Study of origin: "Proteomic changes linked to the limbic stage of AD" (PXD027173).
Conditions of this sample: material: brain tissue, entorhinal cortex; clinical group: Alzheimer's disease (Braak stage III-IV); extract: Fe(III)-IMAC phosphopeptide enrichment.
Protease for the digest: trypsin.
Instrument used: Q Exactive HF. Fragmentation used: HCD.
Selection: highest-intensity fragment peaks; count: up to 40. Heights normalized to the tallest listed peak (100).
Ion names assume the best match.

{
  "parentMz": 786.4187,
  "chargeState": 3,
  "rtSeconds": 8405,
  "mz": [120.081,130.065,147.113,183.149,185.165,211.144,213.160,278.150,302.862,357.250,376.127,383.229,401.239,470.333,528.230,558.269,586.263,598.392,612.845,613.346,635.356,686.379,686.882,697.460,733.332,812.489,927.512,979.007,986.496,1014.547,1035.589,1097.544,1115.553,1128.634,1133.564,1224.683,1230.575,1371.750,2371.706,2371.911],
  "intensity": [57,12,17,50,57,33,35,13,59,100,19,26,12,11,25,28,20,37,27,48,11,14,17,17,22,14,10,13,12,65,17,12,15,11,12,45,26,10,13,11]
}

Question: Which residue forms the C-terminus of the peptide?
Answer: Lysine [K].

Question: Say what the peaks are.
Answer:
147.113  y1
357.250  y3
470.333  y4
598.392  y6
697.460  y7
812.489  y8
927.512  y9
1014.547  y10
1224.683  y12
612.845  y12²⁺
1371.750  y13
686.379  y13²⁺
979.007  y18²⁺
213.160  b2
401.239  b4
986.496  b9
1133.564  b10
383.229  b4-H2O
1035.589  b10-H3PO4
1115.553  b10-H2O
185.165  a2
183.149  int(PI-CO)
211.144  int(PI)
376.127  int(PPT(+79.97))
528.230  int(PISDD)
586.263  int(PPT(+79.97)PI)
733.332  int(PPT(+79.97)PIF)
120.081  immonium F
686.882  y13²⁺+i

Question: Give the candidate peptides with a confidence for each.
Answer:
1) VISTPPT(+79.97)PIFPISDDVGAIPIK (very high)

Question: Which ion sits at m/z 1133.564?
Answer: Assignment for m/z 1133.564: b10, i.e. the first 10 residues (VISTPPTPIF), charge 1+.

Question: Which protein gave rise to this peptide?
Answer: Receptor-type tyrosine-protein phosphatase zeta (PTPRZ1, P23471), residues 1681 to 1702.